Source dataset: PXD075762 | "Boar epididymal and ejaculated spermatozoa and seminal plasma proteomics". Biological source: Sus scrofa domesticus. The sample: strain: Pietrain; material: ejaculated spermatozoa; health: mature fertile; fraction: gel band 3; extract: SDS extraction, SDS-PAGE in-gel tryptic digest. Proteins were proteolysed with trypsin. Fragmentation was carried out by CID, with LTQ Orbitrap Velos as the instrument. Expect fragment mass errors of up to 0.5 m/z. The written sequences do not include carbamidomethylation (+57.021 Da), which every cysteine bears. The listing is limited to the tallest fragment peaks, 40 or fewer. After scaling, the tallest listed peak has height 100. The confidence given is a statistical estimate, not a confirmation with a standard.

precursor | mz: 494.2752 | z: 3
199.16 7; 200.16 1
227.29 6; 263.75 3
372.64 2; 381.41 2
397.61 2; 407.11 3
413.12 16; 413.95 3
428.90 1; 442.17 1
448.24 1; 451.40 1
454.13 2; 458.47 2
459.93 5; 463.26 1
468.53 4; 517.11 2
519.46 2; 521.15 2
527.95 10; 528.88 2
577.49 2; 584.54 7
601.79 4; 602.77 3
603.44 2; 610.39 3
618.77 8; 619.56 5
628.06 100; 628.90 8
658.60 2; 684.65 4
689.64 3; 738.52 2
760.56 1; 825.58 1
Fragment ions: 628.06 y11++ | 413.12 y3+ or y7++ | 527.95 y9++ | 618.77 y11-H2O++ | 199.16 a2+ | 584.54 y10++ | 227.29 b2+ | 684.65 y12++ | 263.75 y4++ | 738.52 y6+
Peptide: LLSLTQSPDLHTR
Match confidence: almost certain
Next best: none found
Chemical formula: C64H109N19O21; Theoretical neutral mass: 1479.8045 Da; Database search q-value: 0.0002